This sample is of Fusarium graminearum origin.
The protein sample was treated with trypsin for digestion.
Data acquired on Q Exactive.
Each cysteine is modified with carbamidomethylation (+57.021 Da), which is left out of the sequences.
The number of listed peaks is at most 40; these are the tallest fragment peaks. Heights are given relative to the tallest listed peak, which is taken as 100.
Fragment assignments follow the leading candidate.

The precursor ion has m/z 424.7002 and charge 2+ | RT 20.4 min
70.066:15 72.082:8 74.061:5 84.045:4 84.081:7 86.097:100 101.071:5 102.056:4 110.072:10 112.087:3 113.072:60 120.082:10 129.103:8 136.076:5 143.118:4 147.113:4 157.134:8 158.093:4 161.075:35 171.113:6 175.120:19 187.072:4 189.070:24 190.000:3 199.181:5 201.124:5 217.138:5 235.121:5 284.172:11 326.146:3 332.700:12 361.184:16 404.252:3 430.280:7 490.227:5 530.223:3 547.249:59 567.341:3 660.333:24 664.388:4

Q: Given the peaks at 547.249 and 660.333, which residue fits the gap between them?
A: Subtraction gives 113.084, which matches the residue mass of leucine or isoleucine (L/I) (113.084).

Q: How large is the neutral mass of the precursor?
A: Take the m/z, subtract 1.00728, multiply what remains by 2, and you get 847.386 Da.

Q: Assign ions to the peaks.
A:
175.120 → y1 +R
361.184 → y3 +GE
490.227 → y4 +E
547.249 → y5 +G
660.333 → y6 +L
189.070 → b2 +GM
158.093 → y1-NH3
530.223 → y5-NH3
161.075 → a2
143.118 → LG-CO internal
171.113 → LG internal
187.072 → GE internal
84.045 → imm E-H2O
86.097 → imm L/I
102.056 → imm E
112.087 → imm R-NH3

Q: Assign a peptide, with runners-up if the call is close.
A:
1) GMLGEGER (0.99)

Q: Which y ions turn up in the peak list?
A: y1, y3, y4, y5 and y6.